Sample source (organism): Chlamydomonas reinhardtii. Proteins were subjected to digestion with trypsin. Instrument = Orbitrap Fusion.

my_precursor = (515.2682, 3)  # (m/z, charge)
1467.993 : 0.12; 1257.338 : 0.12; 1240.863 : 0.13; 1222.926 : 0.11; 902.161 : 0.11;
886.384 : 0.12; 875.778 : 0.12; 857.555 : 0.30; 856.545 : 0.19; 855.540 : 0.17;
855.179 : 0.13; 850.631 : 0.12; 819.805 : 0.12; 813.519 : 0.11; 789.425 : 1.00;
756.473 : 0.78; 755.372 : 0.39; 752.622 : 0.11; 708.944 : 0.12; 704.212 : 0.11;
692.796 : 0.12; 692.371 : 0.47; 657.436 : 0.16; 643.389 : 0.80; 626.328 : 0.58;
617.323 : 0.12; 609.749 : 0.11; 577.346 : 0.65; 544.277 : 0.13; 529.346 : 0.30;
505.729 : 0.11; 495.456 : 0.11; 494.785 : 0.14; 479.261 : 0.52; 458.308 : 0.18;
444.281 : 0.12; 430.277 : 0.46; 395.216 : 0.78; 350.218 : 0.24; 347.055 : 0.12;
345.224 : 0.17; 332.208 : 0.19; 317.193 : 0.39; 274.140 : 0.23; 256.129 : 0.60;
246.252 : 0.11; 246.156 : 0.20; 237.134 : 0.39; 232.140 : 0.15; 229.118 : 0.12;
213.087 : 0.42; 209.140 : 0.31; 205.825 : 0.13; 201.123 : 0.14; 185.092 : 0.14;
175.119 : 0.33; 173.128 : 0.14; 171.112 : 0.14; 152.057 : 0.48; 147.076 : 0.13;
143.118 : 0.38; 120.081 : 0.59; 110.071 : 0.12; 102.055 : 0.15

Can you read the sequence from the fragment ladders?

Neutral mass 1542.783 Da (precursor m/z 515.2682, 3+).

y-ion series, C-terminus onward, starting at 19.018 (water plus a proton):
y1 175.119: +156.101 = R
y2 246.156: +71.037 = A
y3 317.193: +71.037 = A
y4 430.277: +113.084 = L/I
y5 577.346: +147.069 = F
y6 692.371: +115.025 = D
y7 789.425: +97.054 = P
Spacing between the final y ion and MH+: 754.37 = a stretch that the mass alone does not identify

Start at 1.007 (a proton) and follow the b series from the N-terminus:
b2 237.134: +236.127 = possibly H + V (order not shown)
b3 350.218: +113.084 = L/I
b4 479.261: +129.043 = E
b5 626.328: +147.067 = F
b6 755.372: +129.044 = E

So far the sequence reads <gap 236.127>LEFEPDFLAAR, with masses in place of the unread parts. Each L may be isoleucine.

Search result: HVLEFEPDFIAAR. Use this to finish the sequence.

HV weighs 236.127, for the gap of 236.127.
Calculated mass 1542.783 Da; observed 1542.783 Da.

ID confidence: 99%
Marked peaks: immonium E at 102.055, immonium H at 110.071, immonium F at 120.081, y(1) at 175.119, internal PD-CO at 185.092, a(2) at 209.140, internal PD at 213.087, b(2) at 237.134, y(2) at 246.156, y(3) at 317.193, b(3)-H2O at 332.208, b(3) at 350.218, y(7)^2 at 395.216, y(4) at 430.277, b(4) at 479.261, internal PDFIA at 544.277, y(5) at 577.346, b(5) at 626.328, y(6) at 692.371, b(6) at 755.372, y(7) at 789.425
Apparently also in the isolation window: SSVINALLGR [z=2] - y(2) at 232.140, b(3) at 274.140, y(3) at 345.224, y(4) at 458.308, y(5) at 529.346, y(6) at 643.389, y(7) at 756.473, y(8) at 855.540